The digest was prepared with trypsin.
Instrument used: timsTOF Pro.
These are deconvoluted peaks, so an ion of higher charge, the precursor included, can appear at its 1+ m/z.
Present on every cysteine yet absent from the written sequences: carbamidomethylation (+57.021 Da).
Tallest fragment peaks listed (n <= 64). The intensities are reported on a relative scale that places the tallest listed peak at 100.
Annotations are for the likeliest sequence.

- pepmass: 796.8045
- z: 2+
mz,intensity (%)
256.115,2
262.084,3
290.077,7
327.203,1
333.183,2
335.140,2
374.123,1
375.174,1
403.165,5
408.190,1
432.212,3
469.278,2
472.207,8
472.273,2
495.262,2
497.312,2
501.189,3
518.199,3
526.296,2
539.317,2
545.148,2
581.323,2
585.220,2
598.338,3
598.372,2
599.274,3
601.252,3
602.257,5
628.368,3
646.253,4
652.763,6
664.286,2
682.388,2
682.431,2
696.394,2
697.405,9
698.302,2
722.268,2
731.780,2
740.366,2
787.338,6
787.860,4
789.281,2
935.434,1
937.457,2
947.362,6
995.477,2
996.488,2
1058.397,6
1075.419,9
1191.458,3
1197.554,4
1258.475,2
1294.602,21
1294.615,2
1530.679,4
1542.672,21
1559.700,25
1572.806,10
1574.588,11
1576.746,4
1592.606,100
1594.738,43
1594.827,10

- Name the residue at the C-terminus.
  R, arginine.

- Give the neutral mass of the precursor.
  1591.594 Da, from (m/z − 1.00728) × 2.

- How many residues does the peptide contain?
  Peptide length = 11 residues.

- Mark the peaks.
  472.21 [y3 +HCR], 601.25 [y4 +E], 787.34 [y5 +W], 947.36 [y6 +C], 1075.42 [y7 +Q], 290.08 [b2 +CE], 403.17 [b3 +L], 518.20 [b4 +D], 646.25 [b5 +Q], 1258.48 [b9], 1058.40 [y7-NH3], 262.08 [a2], 375.17 [a3], 1592.61 [parent]

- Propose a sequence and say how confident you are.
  {"CELDQCWEHCR": 0.99}

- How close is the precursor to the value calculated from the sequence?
  A theoretical m/z of 796.8056 puts the error at -1.4 ppm.

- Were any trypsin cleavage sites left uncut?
  It has none.